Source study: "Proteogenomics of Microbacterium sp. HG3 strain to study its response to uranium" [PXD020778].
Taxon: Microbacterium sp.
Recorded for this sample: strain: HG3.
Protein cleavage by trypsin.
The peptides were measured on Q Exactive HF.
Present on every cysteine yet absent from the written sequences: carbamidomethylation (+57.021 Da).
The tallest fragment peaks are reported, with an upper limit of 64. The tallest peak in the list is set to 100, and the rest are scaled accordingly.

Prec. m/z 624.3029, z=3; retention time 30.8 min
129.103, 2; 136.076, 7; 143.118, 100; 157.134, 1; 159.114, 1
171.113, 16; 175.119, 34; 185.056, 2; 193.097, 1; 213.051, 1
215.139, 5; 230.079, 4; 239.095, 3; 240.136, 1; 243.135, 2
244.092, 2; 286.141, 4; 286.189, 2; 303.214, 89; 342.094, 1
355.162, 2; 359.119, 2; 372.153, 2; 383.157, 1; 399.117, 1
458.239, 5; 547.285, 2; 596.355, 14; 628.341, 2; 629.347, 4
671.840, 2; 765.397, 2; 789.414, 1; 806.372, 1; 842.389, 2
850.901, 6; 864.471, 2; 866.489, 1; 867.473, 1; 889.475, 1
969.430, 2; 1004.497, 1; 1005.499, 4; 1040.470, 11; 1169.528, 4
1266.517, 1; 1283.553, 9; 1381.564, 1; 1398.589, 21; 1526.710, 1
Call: GIDNEAYYRLEEDKR, 99%
Elemental formula: C80H123N23O29 | Theoretical neutral mass: 1869.8857 Da | Explained intensity: 72% | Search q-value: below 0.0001
Explained peaks: 136.08 [Imm-Y], 143.12 [a2+], 171.11 [b2+], 175.12 [y1+], 215.14 [int LE-CO], 230.08 [int DN], 243.14 [int LE], 244.09 [int NE], 286.14 [b3+], 286.19 [y2-NH3+], 303.21 [y2+], 359.12 [int DNE], 383.16 [b4-NH3+], 547.29 [y4+], 671.84 [y10++], 789.41 [y6+], 842.39 [y13-NH3++], 850.90 [y13++]